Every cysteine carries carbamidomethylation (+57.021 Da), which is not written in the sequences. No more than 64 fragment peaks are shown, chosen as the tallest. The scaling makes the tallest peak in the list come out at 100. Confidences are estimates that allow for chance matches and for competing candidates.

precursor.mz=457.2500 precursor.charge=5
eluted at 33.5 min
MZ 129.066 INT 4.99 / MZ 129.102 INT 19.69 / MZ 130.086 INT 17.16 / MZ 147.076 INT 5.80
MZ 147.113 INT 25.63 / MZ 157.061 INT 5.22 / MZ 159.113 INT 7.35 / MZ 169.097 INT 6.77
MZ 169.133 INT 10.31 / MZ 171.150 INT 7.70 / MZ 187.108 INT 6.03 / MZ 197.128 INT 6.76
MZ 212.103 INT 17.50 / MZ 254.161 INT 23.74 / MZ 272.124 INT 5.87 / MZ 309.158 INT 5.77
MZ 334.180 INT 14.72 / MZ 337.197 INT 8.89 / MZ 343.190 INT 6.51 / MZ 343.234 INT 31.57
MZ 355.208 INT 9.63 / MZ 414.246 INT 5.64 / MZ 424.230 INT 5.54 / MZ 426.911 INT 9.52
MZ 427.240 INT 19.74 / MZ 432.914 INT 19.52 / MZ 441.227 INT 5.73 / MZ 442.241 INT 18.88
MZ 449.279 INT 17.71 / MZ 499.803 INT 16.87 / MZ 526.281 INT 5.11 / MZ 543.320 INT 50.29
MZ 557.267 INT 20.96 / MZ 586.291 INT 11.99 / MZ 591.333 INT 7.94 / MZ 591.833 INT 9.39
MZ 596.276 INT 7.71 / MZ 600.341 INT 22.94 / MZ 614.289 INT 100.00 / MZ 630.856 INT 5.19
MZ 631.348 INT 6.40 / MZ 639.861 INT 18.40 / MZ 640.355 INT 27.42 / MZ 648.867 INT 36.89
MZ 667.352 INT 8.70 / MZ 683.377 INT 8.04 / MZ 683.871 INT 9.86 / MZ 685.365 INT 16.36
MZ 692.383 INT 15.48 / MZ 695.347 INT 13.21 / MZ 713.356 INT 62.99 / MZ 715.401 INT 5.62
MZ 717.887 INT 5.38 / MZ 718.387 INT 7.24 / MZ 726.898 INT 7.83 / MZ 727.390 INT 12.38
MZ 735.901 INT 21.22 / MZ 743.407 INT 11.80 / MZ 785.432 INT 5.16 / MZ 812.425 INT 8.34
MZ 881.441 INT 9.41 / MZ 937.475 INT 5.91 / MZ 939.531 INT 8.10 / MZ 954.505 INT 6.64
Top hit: RPTSN[Deamidated]GVVSSPNSTSRPTLPVK
P(correct): 99%
PTMs: deamidation on N5 | Chemical formula: C96H164N30O34 | Monoisotopic mass: 2281.2026 Da | Mass error: +4.8 ppm | Intensity explained: 84% | Backbone bonds with an ion: 15 of 21 | From protein: SUZ RNA-binding domain-containing (SZRD1, Q7Z422) | Location: 65-86 | Species: Homo sapiens | Neutral mass: 2281.214 Da | Stretches of unproven order: R1-P2, S15-L19, P20-V21
Fragment matches: y1 147.113, y3 343.234, y8²⁺ 449.279, y9²⁺ 499.803, y10²⁺ 543.320, y11²⁺ 600.341, y12²⁺ 648.867, y12³⁺ 432.914, y13²⁺ 692.383, y14²⁺ 735.901, y15²⁺ 785.432, b2 254.161, b3 355.208, b4 442.241, b5 557.267, b6 614.289, b7 713.356, b8 812.425, y1-H2O 129.102, y1-NH3 130.086, y11-H2O²⁺ 591.333, y11-NH3²⁺ 591.833, y12-H2O²⁺ 639.861, y12-NH3²⁺ 640.355, y13-H2O²⁺ 683.377, y13-NH3²⁺ 683.871, y14-H2O²⁺ 726.898, y14-NH3²⁺ 727.390, b3-H2O 337.197, b4-H2O 424.230, b6-H2O 596.276, b7-H2O 695.347, b9-H2O 881.441, b9-H2O²⁺ 441.227, a4 414.246, a6 586.291, a7 685.365, int VS-CO 159.113, int VS-H2O 169.097, int PV-CO 169.133, int VS 187.108, int PV 197.128, int PN 212.103, int N[Deamidated]GV 272.124

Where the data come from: This one is from Homo sapiens. The protease here was trypsin. Which fragmentation method? HCD.